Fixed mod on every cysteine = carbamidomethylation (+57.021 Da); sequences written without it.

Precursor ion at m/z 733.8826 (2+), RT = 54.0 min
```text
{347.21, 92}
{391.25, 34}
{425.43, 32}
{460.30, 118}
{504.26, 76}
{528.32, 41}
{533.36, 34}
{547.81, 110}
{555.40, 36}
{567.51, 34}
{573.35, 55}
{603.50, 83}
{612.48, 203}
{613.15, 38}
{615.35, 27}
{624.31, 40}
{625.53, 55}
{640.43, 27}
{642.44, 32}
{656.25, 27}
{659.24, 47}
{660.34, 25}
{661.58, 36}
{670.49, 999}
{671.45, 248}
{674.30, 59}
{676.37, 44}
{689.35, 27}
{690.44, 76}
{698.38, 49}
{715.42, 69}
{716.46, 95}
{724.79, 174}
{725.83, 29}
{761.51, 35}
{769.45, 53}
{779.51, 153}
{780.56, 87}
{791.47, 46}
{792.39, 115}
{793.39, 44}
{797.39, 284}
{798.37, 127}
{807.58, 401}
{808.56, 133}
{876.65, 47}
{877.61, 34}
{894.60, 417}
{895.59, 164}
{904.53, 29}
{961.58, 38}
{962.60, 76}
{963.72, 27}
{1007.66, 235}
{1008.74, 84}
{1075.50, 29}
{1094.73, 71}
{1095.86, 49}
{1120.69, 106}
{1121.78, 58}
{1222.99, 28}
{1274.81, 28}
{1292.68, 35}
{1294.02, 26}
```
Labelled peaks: 347.21 = y3 | 670.49 = y6 | 807.58 = y7 | 894.60 = y8 | 1007.66 = y9 | 1094.73 = y10 | 547.81 = y10 2+ | 612.48 = y11 2+ | 573.35 = b6 | 660.34 = b7 | 797.39 = b8 | 1120.69 = b11 | 1292.68 = b13 | 603.50 = y11-H2O 2+ | 642.44 = b7-H2O | 779.51 = b8-H2O | 1274.81 = b13-H2O | 769.45 = a8 | 460.30 = b5 or y4 | 724.79 = precursor-H2O 2+ | 671.45 = y6 13C | 780.56 = b8-H2O 13C | 798.37 = b8 13C | 808.56 = y7 13C | 895.59 = y8 13C | 1008.74 = y9 13C | 1095.86 = y10 13C | 1121.78 = b11 13C
Peptide matches:
- AGDESLSHPLLTAR [very high]
PTMs: none; Elemental formula: C62H103N19O22; Bonds covered: 8 of 13; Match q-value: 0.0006; Protein: ATP synthase gamma chain (atpG, Q1CX34); Location: 60-73; Protein's organism: Myxococcus xanthus; Observed mass: 1465.751 Da; Order not fixed by the main ion series: A1-D3, P9-L11, T12-A13

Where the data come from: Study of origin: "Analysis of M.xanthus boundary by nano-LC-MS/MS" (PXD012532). Source species: Myxococcus xanthus DK 1622. Conditions of this sample: strain: DK1622; material: colony cells from interaction zone; medium: CTT agar (1.5%); pairing: wild type with wild type (non-boundary); genotype: wild type. For digestion, trypsin was used. The spectra come from LTQ Orbitrap Velos, and fragmentation was by CID. Fragments were measured at unit resolution, so match them within 0.5 m/z.